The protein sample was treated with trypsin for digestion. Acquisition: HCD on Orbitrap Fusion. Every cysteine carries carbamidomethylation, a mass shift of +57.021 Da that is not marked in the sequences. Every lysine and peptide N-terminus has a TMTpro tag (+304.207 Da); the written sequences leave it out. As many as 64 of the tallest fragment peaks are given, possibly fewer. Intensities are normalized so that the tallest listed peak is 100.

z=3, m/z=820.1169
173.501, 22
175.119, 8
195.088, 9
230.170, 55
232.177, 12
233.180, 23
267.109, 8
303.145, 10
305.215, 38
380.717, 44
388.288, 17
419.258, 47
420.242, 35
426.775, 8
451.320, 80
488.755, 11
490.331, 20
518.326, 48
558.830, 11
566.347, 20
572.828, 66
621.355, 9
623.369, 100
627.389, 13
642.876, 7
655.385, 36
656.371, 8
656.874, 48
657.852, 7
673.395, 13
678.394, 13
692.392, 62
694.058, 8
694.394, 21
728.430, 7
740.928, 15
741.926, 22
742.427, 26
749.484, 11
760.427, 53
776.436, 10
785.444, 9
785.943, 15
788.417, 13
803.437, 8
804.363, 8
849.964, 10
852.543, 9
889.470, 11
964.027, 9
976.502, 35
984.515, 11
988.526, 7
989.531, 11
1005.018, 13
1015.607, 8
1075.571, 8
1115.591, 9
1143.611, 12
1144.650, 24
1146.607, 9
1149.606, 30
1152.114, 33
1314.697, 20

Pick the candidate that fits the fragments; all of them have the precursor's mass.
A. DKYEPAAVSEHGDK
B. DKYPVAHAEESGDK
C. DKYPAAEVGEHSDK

Answer: A, DKYEPAAVSEHGDK. Looking at matched b and y ions, we get 24 for A, 7 for B and 11 for C.

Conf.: near certain
Fragment annotation: y3 at 623.369, y1 at 451.320, b4(2+) at 572.828, b7(2+) at 692.392, y4 at 760.427, b6(2+) at 656.874, y4(2+) at 380.717, tag ion at 305.215, y6 at 976.502, b1 at 420.242, b8(2+)+i at 742.427, b4 at 1144.650, b8(2+) at 741.926, y10 at 1314.697, y2 at 566.347, b9(2+)+i at 785.943, y5 at 889.470, y6(2+) at 488.755, b10(2+) at 849.964, b9-18(2+) at 776.436, y8 at 1146.607, b9(2+) at 785.444, b2 at 852.543, b5(2+) at 621.355, internal-HG at 195.088, internal-EH at 267.109, y7 at 1075.571, b3 at 1015.607, b2(2+) at 426.775, y10(2+) at 657.852